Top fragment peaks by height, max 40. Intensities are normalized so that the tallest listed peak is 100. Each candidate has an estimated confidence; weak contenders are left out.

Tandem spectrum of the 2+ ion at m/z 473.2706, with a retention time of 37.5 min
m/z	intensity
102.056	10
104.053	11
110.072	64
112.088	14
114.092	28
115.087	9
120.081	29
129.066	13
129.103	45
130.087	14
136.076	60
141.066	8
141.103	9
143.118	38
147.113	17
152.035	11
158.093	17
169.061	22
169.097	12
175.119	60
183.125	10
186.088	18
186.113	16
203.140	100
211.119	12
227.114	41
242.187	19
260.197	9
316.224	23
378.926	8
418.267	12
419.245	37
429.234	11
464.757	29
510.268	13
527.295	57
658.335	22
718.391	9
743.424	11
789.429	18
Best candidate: RAIADMLR [0.99]
Modified residues: none | Matched intensity: 31% | Backbone bonds with an ion: 5 of 7 | Protein: Talin 1 (TLN1, A0A9L0T6A2) | Protein positions: 2210-2217 | Order not fixed by the main ion series: I3-D5
Fragment ions:
  104.053 immonium M
  112.088 immonium R-17
  158.093 y_1-17
  175.119 y_1
  211.119 b_2-17
  419.245 y_3
  464.757 p-17(2+)
  510.268 b_5-17
  527.295 b_5
  658.335 b_6
  718.391 y_6
  789.429 y_7

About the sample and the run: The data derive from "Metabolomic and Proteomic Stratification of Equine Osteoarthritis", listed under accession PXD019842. Organism: Equus caballus. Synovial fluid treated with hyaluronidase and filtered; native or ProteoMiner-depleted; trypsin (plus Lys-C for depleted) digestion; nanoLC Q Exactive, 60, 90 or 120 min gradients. Conditions of this sample: material: synovial fluid; extract: ProteoMiner depleted. Protein cleavage by trypsin. The mass spectrometer was Q Exactive.